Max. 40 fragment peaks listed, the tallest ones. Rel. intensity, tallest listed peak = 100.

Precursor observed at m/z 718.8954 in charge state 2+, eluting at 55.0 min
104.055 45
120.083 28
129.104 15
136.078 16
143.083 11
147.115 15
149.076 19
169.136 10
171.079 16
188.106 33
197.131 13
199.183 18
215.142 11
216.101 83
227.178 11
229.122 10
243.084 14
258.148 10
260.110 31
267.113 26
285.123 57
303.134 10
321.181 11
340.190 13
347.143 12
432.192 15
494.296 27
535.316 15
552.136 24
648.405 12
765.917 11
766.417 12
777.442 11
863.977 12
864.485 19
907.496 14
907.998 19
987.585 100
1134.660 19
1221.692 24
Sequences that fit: {"NTSFPLEITISSK": "99%"}
Elemental formula: C64H105N15O22
Calculated monoisotopic mass: 1435.7559 Da
Precursor error: +14.2 ppm
Explained intensity: 59%
Source protein: DNA replication and repair protein RecF (recF, A0A2R8A4S7)
Organism: Carnobacterium divergens
Observed mass: 1435.776 Da
Residues whose order the peaks leave open: N1-T2, P5-L6, T9-I10
Fragment annotation:
mz,ion
987.585,y9
216.101,b2
285.123,b3-H2O
188.106,a2
120.083,immonium F
494.296,y9++
1221.692,y11
1134.660,y10
432.192,b4-H2O
147.115,y1
129.104,y1-H2O
535.316,y5
340.190,internal-PLE
197.131,internal-IT-H2O
648.405,y6
321.181,y3
777.442,y7
215.142,internal-IT
303.134,b3

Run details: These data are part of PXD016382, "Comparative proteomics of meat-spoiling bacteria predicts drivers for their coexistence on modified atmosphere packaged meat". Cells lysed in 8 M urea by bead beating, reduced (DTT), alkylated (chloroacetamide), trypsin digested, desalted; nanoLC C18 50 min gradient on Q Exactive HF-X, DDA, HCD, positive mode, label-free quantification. Conditions of this sample: material: bacterial cells; medium: meat simulation medium; time: exponential growth phase. The proteins were cleaved with trypsin. Spectra were recorded on Q Exactive HF-X using HCD fragmentation.